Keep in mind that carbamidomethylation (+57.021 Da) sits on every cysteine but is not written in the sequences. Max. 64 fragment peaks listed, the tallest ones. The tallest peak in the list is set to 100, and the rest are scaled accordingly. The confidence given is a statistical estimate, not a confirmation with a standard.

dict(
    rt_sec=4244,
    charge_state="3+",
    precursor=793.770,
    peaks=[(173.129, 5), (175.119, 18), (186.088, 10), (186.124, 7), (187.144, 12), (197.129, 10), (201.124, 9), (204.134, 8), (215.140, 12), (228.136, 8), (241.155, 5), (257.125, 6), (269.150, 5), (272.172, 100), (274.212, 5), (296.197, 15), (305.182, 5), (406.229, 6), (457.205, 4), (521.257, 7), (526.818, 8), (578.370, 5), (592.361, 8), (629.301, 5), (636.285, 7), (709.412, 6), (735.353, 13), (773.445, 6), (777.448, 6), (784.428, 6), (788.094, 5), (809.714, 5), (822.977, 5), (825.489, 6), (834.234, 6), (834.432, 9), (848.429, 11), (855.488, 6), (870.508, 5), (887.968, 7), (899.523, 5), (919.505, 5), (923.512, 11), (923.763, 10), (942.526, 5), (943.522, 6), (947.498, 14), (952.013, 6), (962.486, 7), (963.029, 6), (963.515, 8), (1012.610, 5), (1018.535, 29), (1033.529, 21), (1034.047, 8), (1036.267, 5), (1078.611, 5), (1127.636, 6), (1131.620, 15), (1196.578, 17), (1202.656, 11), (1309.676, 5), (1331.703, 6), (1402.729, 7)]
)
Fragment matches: y2 at 204.134, y3 at 305.182, y4 at 406.229, y5 at 521.257, y6 at 636.285, y7 at 735.353, y9 at 962.486, y10 at 1033.529, y11 at 1196.578, y12 at 1309.676, y16^2 at 887.968, y17^2 at 952.013, b2 at 215.140, b10^2 at 592.361, b12^2 at 709.412, b13^2 at 773.445, b14^2 at 822.977, y2-H2O at 186.124, b2-H2O at 197.129, b3-H2O at 296.197, b9-H2O^2 at 526.818, a2 at 187.144, prec-NH3^3 at 788.094
Hits:
- LTVYKSLKHIYAQVVDDTTGK (confidence 0.99)
Elemental formula: C108H175N27O33 | Calculated mass: 2378.2846 Da | Backbone bonds with an ion: 14 of 20 | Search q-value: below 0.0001 | Taxon: Myxococcus xanthus | Neutral mass: 2378.288 Da | Residues whose order the peaks leave open: L1-T2, V3-Y4, S6-H9, G20-K21
Probably mixed in: GQAEAIAVNLEVMSR [z=2] - y1 at 175.119, b2 at 186.088, b3 at 257.125, b5 at 457.205, y7 at 848.429, y8 at 947.498, y9 at 1018.535, y10 at 1131.620, y11 at 1202.656, y12 at 1331.703, y13 at 1402.729

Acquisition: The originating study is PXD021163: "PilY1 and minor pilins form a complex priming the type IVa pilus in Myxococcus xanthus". This sample is of Myxococcus xanthus DK 1622 origin. The digesting enzyme was trypsin. Measured on Q Exactive.